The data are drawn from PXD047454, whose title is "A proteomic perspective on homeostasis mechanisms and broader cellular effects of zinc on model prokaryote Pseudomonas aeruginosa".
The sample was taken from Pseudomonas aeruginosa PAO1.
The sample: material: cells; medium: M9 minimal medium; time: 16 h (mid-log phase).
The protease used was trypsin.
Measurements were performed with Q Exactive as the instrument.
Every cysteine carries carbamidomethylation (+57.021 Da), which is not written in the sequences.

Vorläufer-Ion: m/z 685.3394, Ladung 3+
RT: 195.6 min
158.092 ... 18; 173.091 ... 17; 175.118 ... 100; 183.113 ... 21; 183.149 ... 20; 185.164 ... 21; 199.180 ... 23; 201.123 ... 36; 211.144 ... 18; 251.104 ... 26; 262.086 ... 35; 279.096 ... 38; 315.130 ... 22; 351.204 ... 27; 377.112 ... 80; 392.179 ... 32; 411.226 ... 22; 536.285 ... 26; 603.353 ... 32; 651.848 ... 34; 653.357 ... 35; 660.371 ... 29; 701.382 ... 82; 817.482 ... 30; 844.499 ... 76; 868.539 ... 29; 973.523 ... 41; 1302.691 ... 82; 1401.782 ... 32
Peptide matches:
1. TCDYIVDTIEALKELDR (prob. 0.99)
Modifications: only the fixed ones
Molecular formula: C88H144N22O32S
Error: -3.6 ppm
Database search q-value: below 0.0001
From protein: Probable glyceraldehyde-3-phosphate dehydrogenase (PA2323, Q9I1F5)
Location: 142-158
Order not fixed by the main ion series: T1-C2, Y4-I5, D7-I9, A11-L12, K13-D16
Ion assignments: 175.12 is y1+ +R, 660.37 is y5+, 844.50 is y7+ +AL, 973.52 is y8+ +E, 1302.69 is y11+ +DTI, 651.85 is y11++, 701.38 is y12++ +V, 262.09 is b2+ +TC, 377.11 is b3+ +D, 158.09 is y1-NH3+, 251.10 is internal DY-CO, 279.10 is internal DY, 392.18 is internal DYI